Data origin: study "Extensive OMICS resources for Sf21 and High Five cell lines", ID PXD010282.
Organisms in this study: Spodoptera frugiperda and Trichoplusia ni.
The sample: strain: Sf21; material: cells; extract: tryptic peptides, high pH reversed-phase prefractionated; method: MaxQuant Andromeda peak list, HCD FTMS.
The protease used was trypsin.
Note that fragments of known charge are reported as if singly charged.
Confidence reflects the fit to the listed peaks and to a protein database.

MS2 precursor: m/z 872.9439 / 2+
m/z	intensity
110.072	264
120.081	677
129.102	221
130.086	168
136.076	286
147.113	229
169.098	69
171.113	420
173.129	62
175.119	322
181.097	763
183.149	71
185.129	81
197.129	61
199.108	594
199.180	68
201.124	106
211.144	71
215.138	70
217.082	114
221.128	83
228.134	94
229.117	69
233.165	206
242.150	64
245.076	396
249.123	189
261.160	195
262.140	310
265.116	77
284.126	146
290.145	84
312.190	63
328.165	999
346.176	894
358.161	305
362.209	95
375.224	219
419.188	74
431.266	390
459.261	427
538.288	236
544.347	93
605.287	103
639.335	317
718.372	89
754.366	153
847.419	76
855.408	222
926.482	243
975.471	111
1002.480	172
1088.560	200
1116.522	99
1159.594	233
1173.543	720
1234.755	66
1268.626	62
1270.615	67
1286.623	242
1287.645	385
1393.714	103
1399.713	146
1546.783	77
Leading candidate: PTFLLGNFTDTYLDK (prob. 0.99)
Modified residues: none
Monoisotopic mass: 1743.8720 Da
Mass error: +0.7 ppm
Intensity explained: 71%
Bonds covered: 13 of 14
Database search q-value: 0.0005
Order not shown by the fragments: P1-T2
Identified fragments: 147.113 y1 | 262.140 y2 | 375.224 y3 | 538.288 y4 | 639.335 y5 | 754.366 y6 | 855.408 y7 | 1002.480 y8 | 1116.522 y9 | 1173.543 y10 | 1286.623 y11 | 1399.713 y12 | 1546.783 y13 | 199.108 b2 | 346.176 b3 | 459.261 b4 | 129.102 y1-H2O | 130.086 y1-NH3 | 1268.626 y11-H2O | 181.097 b2-H2O | 328.165 b3-H2O | 171.113 a2 | 431.266 a4 | 201.124 internal-LD-CO | 217.082 internal-TD | 221.128 internal-TF-CO | 229.117 internal-LD | 233.165 internal-FL-CO | 249.123 internal-TF | 261.160 internal-FL | 265.116 internal-TY | 362.209 internal-TFL | 120.081 Imm-F | 136.076 Imm-Y